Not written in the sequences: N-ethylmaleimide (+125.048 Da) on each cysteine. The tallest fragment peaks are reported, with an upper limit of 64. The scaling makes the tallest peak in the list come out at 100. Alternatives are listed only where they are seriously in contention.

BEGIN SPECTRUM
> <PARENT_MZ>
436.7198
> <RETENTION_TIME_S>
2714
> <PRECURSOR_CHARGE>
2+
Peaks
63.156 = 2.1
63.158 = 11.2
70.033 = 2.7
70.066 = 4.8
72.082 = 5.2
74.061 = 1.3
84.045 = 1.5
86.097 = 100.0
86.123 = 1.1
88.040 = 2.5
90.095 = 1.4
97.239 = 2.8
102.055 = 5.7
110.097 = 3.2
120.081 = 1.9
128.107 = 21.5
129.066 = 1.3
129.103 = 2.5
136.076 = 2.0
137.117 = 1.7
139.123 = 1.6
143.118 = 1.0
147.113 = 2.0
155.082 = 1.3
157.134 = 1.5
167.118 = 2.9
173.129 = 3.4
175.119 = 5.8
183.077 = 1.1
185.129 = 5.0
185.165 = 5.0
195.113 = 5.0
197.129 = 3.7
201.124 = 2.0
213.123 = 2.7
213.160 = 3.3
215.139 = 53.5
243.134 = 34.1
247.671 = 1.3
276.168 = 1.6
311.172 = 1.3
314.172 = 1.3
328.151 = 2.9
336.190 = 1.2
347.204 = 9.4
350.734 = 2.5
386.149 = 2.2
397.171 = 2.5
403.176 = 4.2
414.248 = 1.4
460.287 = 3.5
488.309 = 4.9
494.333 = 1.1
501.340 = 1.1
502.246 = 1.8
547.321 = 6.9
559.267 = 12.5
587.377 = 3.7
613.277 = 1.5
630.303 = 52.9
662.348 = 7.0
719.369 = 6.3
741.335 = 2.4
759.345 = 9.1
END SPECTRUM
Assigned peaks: y1 at 175.119, y2 at 403.176, y3 at 502.246, y4 at 559.267, y5 at 630.303, y6 at 759.345, b2 at 243.134, b3 at 314.172, y2-NH3 at 386.149, y5-NH3 at 613.277, y6-H2O at 741.335, a2 at 215.139, int. AG at 129.066, immonium V at 72.082, immonium E-H2O at 84.045, immonium L/I at 86.097, immonium E at 102.055
Proposed sequence: LEAGVCR
ID confidence: 0.99
Runners-up: none
PTMs: only the fixed ones | Mass error: +3.3 ppm | Explained intensity: 64% | Cleavages seen: 6 of 6 | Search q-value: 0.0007 | Protein match: Aspartate--tRNA ligase, cytoplasmic (AspRS, Q9XYM1) | Residues: 228-234 | Protein's organism: Drosophila melanogaster | Observed mass: 871.425 Da | Residues whose order the peaks leave open: none

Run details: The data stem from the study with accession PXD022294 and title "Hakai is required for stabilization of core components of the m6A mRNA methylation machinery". The sample comes from Drosophila melanogaster. Sample details: strain: S2R+; material: cells; silac mix: Hakai knockdown (heavy) vs lacZ control knockdown (light), forward. Peptides were produced with trypsin as the protease. Precursors were fragmented using HCD; instrument: Q Exactive Plus.